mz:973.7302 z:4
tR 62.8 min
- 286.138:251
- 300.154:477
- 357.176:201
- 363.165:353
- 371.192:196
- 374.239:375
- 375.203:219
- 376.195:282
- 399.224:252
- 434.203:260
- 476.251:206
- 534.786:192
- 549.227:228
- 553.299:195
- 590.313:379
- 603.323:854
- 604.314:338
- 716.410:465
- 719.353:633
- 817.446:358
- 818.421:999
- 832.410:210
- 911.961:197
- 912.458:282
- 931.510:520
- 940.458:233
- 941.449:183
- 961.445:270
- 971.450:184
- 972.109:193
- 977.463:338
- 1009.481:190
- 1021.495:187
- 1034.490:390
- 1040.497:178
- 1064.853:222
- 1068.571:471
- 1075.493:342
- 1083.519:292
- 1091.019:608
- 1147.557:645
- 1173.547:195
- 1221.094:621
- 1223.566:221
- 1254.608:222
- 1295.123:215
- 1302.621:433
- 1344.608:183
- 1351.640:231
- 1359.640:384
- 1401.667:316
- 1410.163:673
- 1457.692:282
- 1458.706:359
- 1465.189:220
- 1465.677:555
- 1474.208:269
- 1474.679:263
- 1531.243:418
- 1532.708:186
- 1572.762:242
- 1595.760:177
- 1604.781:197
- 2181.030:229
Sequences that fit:
1. VALDATNFLQTNYFINEDHLNGFWHIVESEINK: near certain
Molecular formula: C178H259N45O54 | Calculated monoisotopic mass: 3890.8904 Da | Intensity explained: 59% | Cleavages seen: 17 of 32 | Protein: Apolipophorins (apolpp, Q9V496) | Location: 2401-2433 | Measured neutral mass: 3890.892 Da | Residues the ladder does not order: V1-D4, A5-F8, N16-D18, H19-L20, N21-W24, S29-E30, I31-K33
Ion assignments: 300.154 -> internal ALD, 357.176 -> internal INE, 363.165 -> internal TNF, 371.192 -> internal ALDA, 374.239 -> y3, 375.203 -> internal NFL, 399.224 -> b4, 434.203 -> internal ATNF, 476.251 -> internal TNFL, 534.786 -> y9(2+), 553.299 -> b6-H2O, 590.313 -> y5, 719.353 -> y6, 818.421 -> y7, 832.410 -> b8, 911.961 -> y15(2+), 912.458 -> y15(2+)+i, 931.510 -> y8, 940.458 -> y23(3+), 1068.571 -> y9, 1091.019 -> y18(2+), 1147.557 -> y19(2+), 1173.547 -> b30(3+), 1221.094 -> y20(2+), 1302.621 -> y21(2+), 1359.640 -> y22(2+), 1401.667 -> y23-NH3(2+), 1410.163 -> y23(2+), 1465.189 -> y24-H2O(2+), 1465.677 -> y24-NH3(2+), 1474.208 -> y24(2+), 1572.762 -> y13, 1595.760 -> y26-NH3(2+), 2181.030 -> y18

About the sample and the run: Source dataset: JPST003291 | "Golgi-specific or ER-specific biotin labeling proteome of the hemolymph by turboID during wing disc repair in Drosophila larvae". The material is from Drosophila melanogaster. The study asks which fat body-derived humoral proteins, secreted through the Golgi, support wing imaginal disc repair in Drosophila larvae. Golgi-targeted (Mgat2-V5-TurboID), ER-targeted (BirA*G3-ER) or cytosolic (V5-TurboID) biotin ligases were expressed in the fat body. Biotinylated hemolymph proteins were profiled at 0 h and 6 h after genetic wing disc ablation, or without ablation, in three biological replicates. Sample conditions: material: larval hemolymph; genotype: fat body Mgat2-V5-TurboID (Golgi-targeted); treatment: wing disc ablation. The digestion used trypsin. Precursors were fragmented using HCD; instrument: Q Exactive.